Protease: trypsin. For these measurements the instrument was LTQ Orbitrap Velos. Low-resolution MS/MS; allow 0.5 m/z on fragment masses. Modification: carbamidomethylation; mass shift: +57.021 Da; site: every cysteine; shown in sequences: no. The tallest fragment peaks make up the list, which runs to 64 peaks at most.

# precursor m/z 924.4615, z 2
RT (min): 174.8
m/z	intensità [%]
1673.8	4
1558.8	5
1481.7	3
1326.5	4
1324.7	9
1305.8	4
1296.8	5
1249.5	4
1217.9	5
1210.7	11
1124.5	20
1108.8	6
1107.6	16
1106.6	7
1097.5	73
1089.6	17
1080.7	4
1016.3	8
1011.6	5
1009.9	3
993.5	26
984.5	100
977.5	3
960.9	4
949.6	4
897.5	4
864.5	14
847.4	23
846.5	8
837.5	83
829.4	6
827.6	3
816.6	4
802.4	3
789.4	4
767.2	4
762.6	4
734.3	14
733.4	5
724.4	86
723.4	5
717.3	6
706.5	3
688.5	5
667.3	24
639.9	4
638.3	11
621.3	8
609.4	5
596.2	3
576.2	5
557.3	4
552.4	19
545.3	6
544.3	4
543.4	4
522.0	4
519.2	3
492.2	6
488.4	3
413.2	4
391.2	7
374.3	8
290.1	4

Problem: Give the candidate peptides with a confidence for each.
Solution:
1) YTMQNLLFLGDYVDR | 0.99

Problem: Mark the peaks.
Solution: 984.5: y8; 724.4: y6; 837.5: y7; 1097.5: y9; 993.5: b8-H2O; 667.3: y5; 847.4: b7-NH3; 1124.5: b9; 552.4: y4; 1107.6: b9-NH3; 734.3: b6-NH3; 864.5: b7; 1210.7: y10; 638.3: b5; 1324.7: y11; 846.5: b7-H2O; 621.3: b5-NH3; 1106.6: b9-H2O; 1108.8: b9-NH3 M+1; 1011.6: b8; 733.4: b6-H2O; 1296.8: b11; 723.4: a6; 1558.8: b13; 1673.8: b14; 290.1: y2

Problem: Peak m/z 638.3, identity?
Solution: At m/z 638.3: b5, corresponding to the first 5 residues (YTMQN), charge 1+.